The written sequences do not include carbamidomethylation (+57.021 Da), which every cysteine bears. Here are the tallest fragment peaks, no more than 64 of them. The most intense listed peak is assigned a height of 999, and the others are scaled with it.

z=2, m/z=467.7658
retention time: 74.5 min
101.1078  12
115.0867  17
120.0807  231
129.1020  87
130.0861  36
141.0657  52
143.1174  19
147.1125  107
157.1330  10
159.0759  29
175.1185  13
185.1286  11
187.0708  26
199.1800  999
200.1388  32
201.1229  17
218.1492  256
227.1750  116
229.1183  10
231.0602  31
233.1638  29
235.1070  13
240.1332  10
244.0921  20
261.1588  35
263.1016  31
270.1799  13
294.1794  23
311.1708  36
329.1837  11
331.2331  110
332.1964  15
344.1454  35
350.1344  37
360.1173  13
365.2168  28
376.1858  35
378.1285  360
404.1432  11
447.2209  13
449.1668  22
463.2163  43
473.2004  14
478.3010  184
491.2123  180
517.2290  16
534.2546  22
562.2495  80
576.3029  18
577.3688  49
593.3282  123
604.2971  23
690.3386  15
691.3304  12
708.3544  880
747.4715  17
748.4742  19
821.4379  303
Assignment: LIDDFLAK, probability 99%
Modified residues: none
Elemental formula: C44H71N9O13
Matched intensity: 87%
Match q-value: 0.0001
Protein's organism: Marchantia polymorpha
Observed mass: 933.517 Da
Annotation: {"147.1125": "y1", "218.1492": "y2", "331.2331": "y3", "478.3010": "y4", "593.3282": "y5", "708.3544": "y6", "821.4379": "y7", "227.1750": "b2", "604.2971": "b5", "129.1020": "y1-H2O", "130.0861": "y1-NH3", "200.1388": "y2-H2O", "201.1229": "y2-NH3", "576.3029": "y5-NH3", "690.3386": "y6-H2O", "691.3304": "y6-NH3", "199.1800": "a2", "157.1330": "internal-LA-CO", "185.1286": "internal-LA", "229.1183": "internal-ID", "231.0602": "internal-DD", "233.1638": "internal-FL-CO", "235.1070": "internal-DF-CO", "261.1588": "internal-FL", "263.1016": "internal-DF", "332.1964": "internal-FLA", "344.1454": "internal-IDD", "376.1858": "internal-DFL", "378.1285": "internal-DDF", "447.2209": "internal-DFLA", "491.2123": "internal-IDDF", "101.1078": "immonium K", "120.0807": "immonium F"}
Probable second peptide in the scan: ADGIVLAFK/2 at m/z 467.27, with b2 187.0708, b3 244.0921, y2 294.1794, y3 365.2168, y5 577.3688, y7 747.4715

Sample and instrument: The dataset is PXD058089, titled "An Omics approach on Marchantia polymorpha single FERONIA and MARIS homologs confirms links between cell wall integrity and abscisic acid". The analysed material came from Marchantia polymorpha. The sample: run type: fraction series; material: thallus with rhizoids; pooled conditions: Tak-1, Tak-2, Mpfer-1, Mpmri-1; extract: strong cation exchange fractionation; fraction: SCX fraction 7. Digestion enzyme: trypsin. MS instrument: Q Exactive Plus | fragmentation: HCD.